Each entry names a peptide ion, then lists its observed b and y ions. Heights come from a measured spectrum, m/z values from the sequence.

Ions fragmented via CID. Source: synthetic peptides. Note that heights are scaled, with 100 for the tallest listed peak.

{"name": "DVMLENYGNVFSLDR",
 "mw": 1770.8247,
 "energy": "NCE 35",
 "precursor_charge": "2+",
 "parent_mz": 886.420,
 "peakList": [[290.146,9,"y_2"],[346.143,10,"b_3"],[403.230,9,"y_3"],[454.235,1,"y_8 2+"],[459.227,11,"b_4"],[490.262,57,"y_4"],[535.767,1,"y_9 2+"],[588.270,15,"b_5"],[592.788,1,"y_10 2+"],[637.330,90,"y_5"],[657.310,4,"y_11 2+"],[702.313,9,"b_6"],[713.852,17,"y_12 2+"],[736.399,21,"y_6"],[779.372,36,"y_13 2+"],[828.906,2,"y_14 2+"],[850.442,21,"y_7"],[865.376,44,"b_7"],[907.463,100,"y_8"],[922.398,6,"b_8"],[1036.440,6,"b_9"],[1070.526,35,"y_9"],[1135.509,52,"b_10"],[1184.569,51,"y_10"],[1282.577,29,"b_11"],[1313.612,36,"y_11"],[1369.609,6,"b_12"],[1426.696,10,"y_12"],[1482.693,7,"b_13"],[1557.737,1,"y_13"],[1597.720,4,"b_14"]]}

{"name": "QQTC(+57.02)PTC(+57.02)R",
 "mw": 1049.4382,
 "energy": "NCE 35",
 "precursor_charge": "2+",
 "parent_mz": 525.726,
 "peakList": [[175.119,7,"y_1"],[257.124,6,"b_2"],[267.129,1,"y_4 2+"],[335.150,6,"y_2"],[347.144,5,"y_5 2+"],[358.172,12,"b_3"],[397.668,12,"y_6 2+"],[436.197,4,"y_3"],[533.250,100,"y_4"],[615.255,8,"b_5"],[693.281,19,"y_5"],[716.303,8,"b_6"],[794.328,13,"y_6"],[876.334,2,"b_7"],[922.387,1,"y_7"]]}

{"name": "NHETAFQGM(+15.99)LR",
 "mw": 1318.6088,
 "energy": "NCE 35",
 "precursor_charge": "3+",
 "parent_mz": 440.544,
 "peakList": [[175.119,3,"y_1"],[191.079,1,"b_3 2+"],[218.123,1,"y_3 2+"],[246.634,4,"y_4 2+"],[252.109,1,"b_2"],[277.122,3,"b_5 2+"],[288.203,5,"y_2"],[310.663,32,"y_5 2+"],[350.656,43,"b_6 2+"],[381.152,1,"b_3"],[384.197,28,"y_6 2+"],[414.685,85,"b_7 2+"],[419.716,10,"y_7 2+"],[435.238,4,"y_3"],[470.239,1,"y_8 2+"],[482.199,3,"b_4"],[492.260,100,"y_4"],[516.714,4,"b_9 2+"],[553.237,52,"b_5"],[573.256,4,"b_10 2+"],[603.290,6,"y_10 2+"],[620.318,35,"y_5"],[700.305,24,"b_6"],[767.387,1,"y_6"],[828.363,2,"b_7"],[885.385,1,"b_8"]]}

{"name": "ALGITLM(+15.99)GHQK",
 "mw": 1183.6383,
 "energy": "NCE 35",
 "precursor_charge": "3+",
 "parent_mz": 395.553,
 "peakList": [[138.089,1,"y_2 2+"],[147.113,1,"y_1"],[185.128,8,"b_2"],[235.130,1,"y_4 2+"],[242.150,1,"b_3"],[275.171,1,"y_2"],[308.647,1,"y_5 2+"],[355.234,1,"b_4"],[365.189,1,"y_6 2+"],[412.230,1,"y_3"],[415.713,4,"y_7 2+"],[456.282,1,"b_5"],[469.252,1,"y_4"],[472.255,2,"y_8 2+"],[500.766,100,"y_9 2+"],[557.308,3,"y_10 2+"],[569.366,1,"b_6"],[616.287,1,"y_5"],[729.371,1,"y_6"],[773.423,1,"b_8"],[830.419,1,"y_7"]]}

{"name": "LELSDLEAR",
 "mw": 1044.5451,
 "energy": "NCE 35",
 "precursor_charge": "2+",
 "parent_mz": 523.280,
 "peakList": [[175.119,1,"y_1"],[243.134,48,"b_2"],[246.156,5,"y_2"],[302.158,1,"y_5 2+"],[345.674,1,"y_6 2+"],[356.218,10,"b_3"],[375.199,8,"y_3"],[402.217,6,"y_7 2+"],[443.250,4,"b_4"],[466.738,2,"y_8 2+"],[488.283,8,"y_4"],[558.277,4,"b_5"],[603.310,13,"y_5"],[671.361,4,"b_6"],[690.342,43,"y_6"],[800.404,4,"b_7"],[803.426,100,"y_7"],[871.441,1,"b_8"],[932.468,4,"y_8"]]}

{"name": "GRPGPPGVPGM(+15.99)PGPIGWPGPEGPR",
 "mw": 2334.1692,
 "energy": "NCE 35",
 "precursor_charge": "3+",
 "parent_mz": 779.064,
 "peakList": [[233.132,1,"b_5 2+"],[272.172,1,"y_2"],[278.148,1,"y_5 2+"],[306.659,1,"y_6 2+"],[310.169,1,"b_7 2+"],[311.183,1,"b_3"],[329.193,3,"y_3"],[355.185,5,"y_7 2+"],[359.703,1,"b_8 2+"],[368.204,1,"b_4"],[408.230,1,"b_9 2+"],[436.741,1,"b_10 2+"],[448.225,2,"y_8 2+"],[458.236,1,"y_4"],[465.257,1,"b_5"],[476.735,1,"y_9 2+"],[510.258,15,"b_11 2+"],[533.277,1,"y_10 2+"],[555.289,5,"y_5"],[558.785,2,"b_12 2+"],[562.310,1,"b_6"],[581.804,12,"y_11 2+"],[587.295,14,"b_13 2+"],[610.315,1,"y_12 2+"],[612.310,4,"y_6"],[619.331,1,"b_7"],[635.822,2,"b_14 2+"],[658.841,94,"y_13 2+"],[692.364,54,"b_15 2+"],[709.363,73,"y_7"],[718.399,28,"b_8"],[720.874,24,"b_16 2+"],[732.359,3,"y_14 2+"],[760.869,1,"y_15 2+"],[809.396,46,"y_16 2+"],[813.914,100,"b_17 2+"],[858.930,1,"y_17 2+"],[872.474,3,"b_10"],[887.441,1,"y_18 2+"],[890.951,4,"b_19 2+"],[895.442,12,"y_8"],[935.967,1,"y_19 2+"],[952.464,40,"y_9"],[984.493,1,"y_20 2+"],[1003.999,7,"b_21 2+"],[1013.004,1,"y_21 2+"],[1019.509,41,"b_11"],[1032.510,2,"b_22 2+"],[1065.548,2,"y_10"],[1081.036,1,"b_23 2+"],[1116.562,1,"b_12"],[1139.581,1,"y_23 2+"],[1162.600,15,"y_11"],[1173.583,7,"b_13"],[1219.622,1,"y_12"],[1270.636,1,"b_14"],[1316.675,11,"y_13"],[1383.720,1,"b_15"],[1440.742,1,"b_16"],[1463.710,1,"y_14"],[1520.731,1,"y_15"],[1617.784,1,"y_16"],[1626.821,2,"b_17"],[1716.853,1,"y_17"],[1773.874,1,"y_18"]]}